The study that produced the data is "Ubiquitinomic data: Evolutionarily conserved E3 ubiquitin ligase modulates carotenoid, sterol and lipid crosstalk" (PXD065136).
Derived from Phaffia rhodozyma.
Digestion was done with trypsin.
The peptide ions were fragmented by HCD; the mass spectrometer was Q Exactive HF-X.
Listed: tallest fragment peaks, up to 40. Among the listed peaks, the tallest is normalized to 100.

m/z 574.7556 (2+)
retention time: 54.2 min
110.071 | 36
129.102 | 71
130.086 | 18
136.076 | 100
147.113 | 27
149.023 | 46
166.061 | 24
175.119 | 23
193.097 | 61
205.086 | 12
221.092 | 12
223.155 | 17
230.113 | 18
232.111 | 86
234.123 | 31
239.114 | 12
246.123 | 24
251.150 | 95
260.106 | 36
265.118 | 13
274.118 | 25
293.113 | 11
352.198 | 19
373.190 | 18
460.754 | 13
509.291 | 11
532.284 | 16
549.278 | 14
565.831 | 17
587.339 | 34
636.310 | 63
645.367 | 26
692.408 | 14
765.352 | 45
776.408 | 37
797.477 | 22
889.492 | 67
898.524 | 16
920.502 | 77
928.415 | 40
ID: GYYESWTSR (prob. 99%)
Mods: none
Error: +2.8 ppm
Protein's organism: Phaffia rhodozyma
Observed mass: 1147.497 Da
Peak annotations:
immonium Y: 136.076
y1: 175.119
a2: 193.097
b2: 221.092
y4: 549.278
y5: 636.310
y6: 765.352
y7: 928.415
Looks chimeric with: C(cam)VLMLQQTR (2+), giving b2 260.106, b3 373.190, y4 532.284, y5 645.367, y6 776.408, y7 889.492